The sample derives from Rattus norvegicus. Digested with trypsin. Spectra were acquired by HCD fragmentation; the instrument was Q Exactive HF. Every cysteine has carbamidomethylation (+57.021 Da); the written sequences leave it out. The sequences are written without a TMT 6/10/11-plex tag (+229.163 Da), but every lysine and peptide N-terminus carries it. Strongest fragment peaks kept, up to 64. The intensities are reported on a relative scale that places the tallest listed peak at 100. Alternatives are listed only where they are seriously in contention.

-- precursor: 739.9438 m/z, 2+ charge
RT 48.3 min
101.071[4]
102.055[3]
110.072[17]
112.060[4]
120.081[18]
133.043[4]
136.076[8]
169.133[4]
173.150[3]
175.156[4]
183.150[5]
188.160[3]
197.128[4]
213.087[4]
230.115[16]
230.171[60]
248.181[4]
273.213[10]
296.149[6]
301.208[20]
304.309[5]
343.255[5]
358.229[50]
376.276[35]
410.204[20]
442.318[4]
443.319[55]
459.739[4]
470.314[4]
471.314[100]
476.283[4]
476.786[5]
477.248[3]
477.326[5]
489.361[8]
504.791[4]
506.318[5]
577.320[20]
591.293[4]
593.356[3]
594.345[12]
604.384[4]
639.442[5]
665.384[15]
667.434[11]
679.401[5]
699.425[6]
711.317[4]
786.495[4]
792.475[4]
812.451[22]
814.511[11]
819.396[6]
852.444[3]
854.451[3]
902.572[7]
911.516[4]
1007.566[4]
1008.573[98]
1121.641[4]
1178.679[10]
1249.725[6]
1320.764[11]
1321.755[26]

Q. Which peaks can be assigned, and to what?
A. {"y1 +K": 376.276, "y2 +W[Dioxidation]": 594.345, "y3 +A": 665.384, "y4 +F": 812.451, "y5 +V": 911.516, "y6 +P": 1008.573, "y6++": 504.791, "y8 +GI": 1178.679, "b1 +A": 301.208, "b2 +G": 358.229, "b3 +I": 471.314, "b5 +PV": 667.434, "b6 +F": 814.511, "y2-NH3": 577.320, "a1": 273.213, "a3": 443.319, "a5": 639.442, "internal-PV-CO": 169.133, "internal-PV": 197.128, "immonium F": 120.081, "tag ion": 230.171}

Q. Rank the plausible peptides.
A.
1. AGIPVFAW[Dioxidation]K: 90%

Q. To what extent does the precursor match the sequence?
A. That is an error of +2.1 ppm, since the calculated m/z is 739.9422.

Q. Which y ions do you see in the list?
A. y1, y2, y3, y4, y5, y6 and y8.